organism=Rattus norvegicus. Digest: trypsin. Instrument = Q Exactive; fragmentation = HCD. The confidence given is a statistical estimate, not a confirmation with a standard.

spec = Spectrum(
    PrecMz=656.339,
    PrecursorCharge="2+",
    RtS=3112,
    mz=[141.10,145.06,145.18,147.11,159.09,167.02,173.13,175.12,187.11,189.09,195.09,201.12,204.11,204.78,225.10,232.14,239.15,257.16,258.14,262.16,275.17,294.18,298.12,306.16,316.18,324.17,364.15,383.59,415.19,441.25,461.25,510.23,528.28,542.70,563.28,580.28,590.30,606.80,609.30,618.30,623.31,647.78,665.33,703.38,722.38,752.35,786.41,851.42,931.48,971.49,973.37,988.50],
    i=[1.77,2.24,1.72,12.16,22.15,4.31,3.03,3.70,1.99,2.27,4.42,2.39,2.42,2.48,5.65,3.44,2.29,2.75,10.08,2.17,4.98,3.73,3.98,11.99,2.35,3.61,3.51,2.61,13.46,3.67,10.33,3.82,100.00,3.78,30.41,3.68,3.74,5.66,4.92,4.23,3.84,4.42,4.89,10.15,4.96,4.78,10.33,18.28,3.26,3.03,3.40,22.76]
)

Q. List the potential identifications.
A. VSHGEVLEWQK
Confidence in the match: secure

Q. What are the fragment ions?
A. y_1 147.11 | immonium W 159.09 | b_2 187.11 | internal-HG 195.09 | internal-SH 225.10 | y_2-H2O 257.16 | y_2-NH3 258.14 | y_2 275.17 | b_3-H2O 306.16 | b_3 324.17 | y_3 461.25 | b_5 510.23 | internal-VLEW 528.28 | y_9²⁺ 563.28 | y_4 590.30 | y_10²⁺ 606.80 | b_6 609.30 | y_5 703.38 | b_7 722.38 | b_8 851.42 | y_7 931.48 | y_8-NH3 971.49 | y_8 988.50

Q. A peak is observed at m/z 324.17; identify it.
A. The identity of the m/z 324.17 peak is b_3: the first 3 residues (VSH), charge 1+.